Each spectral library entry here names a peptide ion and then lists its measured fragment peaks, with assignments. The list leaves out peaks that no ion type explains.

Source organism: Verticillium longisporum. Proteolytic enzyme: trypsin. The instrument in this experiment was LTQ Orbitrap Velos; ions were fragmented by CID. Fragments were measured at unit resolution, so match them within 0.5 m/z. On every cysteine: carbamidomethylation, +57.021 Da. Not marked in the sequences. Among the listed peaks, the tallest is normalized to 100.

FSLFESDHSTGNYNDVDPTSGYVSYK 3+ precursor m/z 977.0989
397.25 <10> [y3] 501.38 <8> [y9^2] 743.57 <7> [b13^2] 800.31 <6> [b14^2] 804.58 <10> [y14^2] 858.01 <33> [b15^2] 889.98 <21> [y16^2] 907.57 <58> [b16^2] 965.18 <100> [b17^2] 1001.43 <71> [y9]
1002.38 <14> [y9 13C] 1054.98 <6> [b19-H2O^2] 1116.44 <76> [y10] 1117.53 <16> [y10 13C] 1153.25 <10> [y21^2] 1215.56 <12> [y11] 1216.66 <6> [y11 13C] 1217.69 <13> [b22^2] 1267.23 <15> [b23^2] 1291.68 <9> [y23^2]
1322.54 <8> [b12] 1330.49 <7> [y12] 1485.50 <5> [b13] 1813.88 <7> [b16]
Conf.: secure

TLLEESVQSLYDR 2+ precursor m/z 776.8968
290.31 <11> [y2] 453.33 <81> [y3] 566.40 <29> [y4] 586.31 <9> [b5] 653.36 <100> [y5] 654.36 <17> [y5 13C] 670.06 <43> [y11^2] 673.38 <15> [b6] 754.35 <37> [b7-H2O] 767.95 <25> [precursor-H2O^2]
880.62 <23> [y7] 881.81 <9> [y7 13C] 882.58 <13> [b8-H2O] 900.34 <34> [b8] 967.50 <38> [y8] 968.53 <11> [y8 13C] 987.46 <9> [b9] 1096.46 <37> [y9] 1097.49 <9> [y9 13C] 1100.36 <21> [b10]
1225.60 <27> [y10] 1226.68 <9> [y10 13C] 1263.45 <10> [b11] 1338.49 <12> [y11]
Conf.: secure

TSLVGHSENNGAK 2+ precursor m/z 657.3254
284.19 <8> [b3-H2O] 302.00 <6> [b3] 383.10 <7> [b4-H2O] 419.88 <7> [y8-H2O^2] 428.51 <39> [y8^2] 440.48 <4> [b5-H2O] 457.40 <14> [y9^2] 498.06 <13> [y10-H2O^2] 503.37 <7> [y5] 506.86 <24> [y10^2]
563.25 <28> [y11^2] 577.42 <9> [b6-H2O] 595.41 <12> [b6] 606.90 <4> [y12^2] 632.34 <11> [y6] 648.32 <100> [precursor-H2O^2] 719.32 <40> [y7] 811.34 <5> [b8] 838.51 <4> [y8-H2O] 856.32 <36> [y8]
895.39 <5> [y9-H2O] 913.47 <96> [y9] 914.57 <8> [y9 13C] 1012.60 <12> [y10] 1167.49 <14> [b12]
Conf.: secure

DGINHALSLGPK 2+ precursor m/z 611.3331
244.15 <6> [y2] 301.27 <7> [y3] 382.15 <6> [b4-H2O] 469.07 <50> [y9^2] 501.39 <9> [y5] 509.40 <7> [a5] 554.02 <100> [y11^2] 591.37 <17> [b6-NH3] 685.52 <25> [y7] 822.63 <23> [y8]
936.59 <21> [y9]
Conf.: secure